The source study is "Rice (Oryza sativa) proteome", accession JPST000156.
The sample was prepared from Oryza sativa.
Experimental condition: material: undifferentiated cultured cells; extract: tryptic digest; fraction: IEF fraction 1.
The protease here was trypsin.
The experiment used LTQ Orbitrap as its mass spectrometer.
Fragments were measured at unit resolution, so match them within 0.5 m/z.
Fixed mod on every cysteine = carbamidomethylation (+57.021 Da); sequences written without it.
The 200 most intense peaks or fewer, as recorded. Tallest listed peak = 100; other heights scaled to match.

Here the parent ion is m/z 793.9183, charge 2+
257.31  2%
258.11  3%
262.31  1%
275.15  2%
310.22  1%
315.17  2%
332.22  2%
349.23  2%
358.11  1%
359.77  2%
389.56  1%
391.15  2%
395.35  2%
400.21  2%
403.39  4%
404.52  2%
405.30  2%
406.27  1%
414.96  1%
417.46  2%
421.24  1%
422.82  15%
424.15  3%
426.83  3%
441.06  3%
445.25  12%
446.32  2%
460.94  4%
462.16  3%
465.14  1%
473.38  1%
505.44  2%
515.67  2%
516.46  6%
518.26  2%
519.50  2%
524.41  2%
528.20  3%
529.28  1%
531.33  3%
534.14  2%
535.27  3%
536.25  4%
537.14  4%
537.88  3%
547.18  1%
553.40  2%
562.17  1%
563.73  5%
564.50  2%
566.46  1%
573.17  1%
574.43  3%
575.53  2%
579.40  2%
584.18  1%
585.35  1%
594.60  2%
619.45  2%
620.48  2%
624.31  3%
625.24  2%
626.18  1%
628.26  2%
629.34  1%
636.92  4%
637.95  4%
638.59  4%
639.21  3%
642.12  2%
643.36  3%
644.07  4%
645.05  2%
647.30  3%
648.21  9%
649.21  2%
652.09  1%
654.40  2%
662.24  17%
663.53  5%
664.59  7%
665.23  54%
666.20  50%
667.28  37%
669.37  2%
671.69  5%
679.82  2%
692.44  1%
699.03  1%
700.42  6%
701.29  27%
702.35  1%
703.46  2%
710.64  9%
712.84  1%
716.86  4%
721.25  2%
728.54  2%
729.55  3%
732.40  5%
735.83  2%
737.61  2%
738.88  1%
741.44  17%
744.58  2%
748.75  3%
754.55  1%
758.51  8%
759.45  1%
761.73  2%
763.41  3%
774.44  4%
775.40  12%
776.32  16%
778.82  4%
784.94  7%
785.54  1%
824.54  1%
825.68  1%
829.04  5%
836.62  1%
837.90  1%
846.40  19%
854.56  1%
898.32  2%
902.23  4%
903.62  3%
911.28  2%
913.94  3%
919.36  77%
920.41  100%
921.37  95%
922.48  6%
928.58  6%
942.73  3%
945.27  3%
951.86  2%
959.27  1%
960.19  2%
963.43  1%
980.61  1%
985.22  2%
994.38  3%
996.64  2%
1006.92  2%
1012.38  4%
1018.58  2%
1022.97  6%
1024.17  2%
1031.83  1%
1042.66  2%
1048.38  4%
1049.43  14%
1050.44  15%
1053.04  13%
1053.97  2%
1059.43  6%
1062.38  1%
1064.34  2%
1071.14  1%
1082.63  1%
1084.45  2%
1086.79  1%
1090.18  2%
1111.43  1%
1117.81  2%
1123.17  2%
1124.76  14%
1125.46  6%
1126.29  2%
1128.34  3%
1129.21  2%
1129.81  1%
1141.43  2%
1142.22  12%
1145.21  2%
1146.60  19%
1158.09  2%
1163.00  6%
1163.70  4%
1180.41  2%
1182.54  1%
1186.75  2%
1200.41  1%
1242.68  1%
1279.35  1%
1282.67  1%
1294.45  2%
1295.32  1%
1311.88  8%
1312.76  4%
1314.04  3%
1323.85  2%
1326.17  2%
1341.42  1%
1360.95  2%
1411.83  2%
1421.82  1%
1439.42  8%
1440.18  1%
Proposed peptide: [+42.0106]-AITLSNVNSEAGLQK
Match confidence: 99%
Calculated monoisotopic mass: 1585.8312 Da | Mass error: -5.7 ppm | Share of listed intensity explained: 9%
Labelled peaks:
y2-NH3 258.11
y4 445.25
y4 iso1 446.32
b5 528.20
b5 iso1 529.28
b6-H2O 624.31
y6-NH3 628.26
y6-NH3 iso1 629.34
y7 732.40
b7 741.44
y8 846.40
y10 1059.43
b11-NH3 1125.46
b11-NH3 iso1 1126.29
y11 1146.60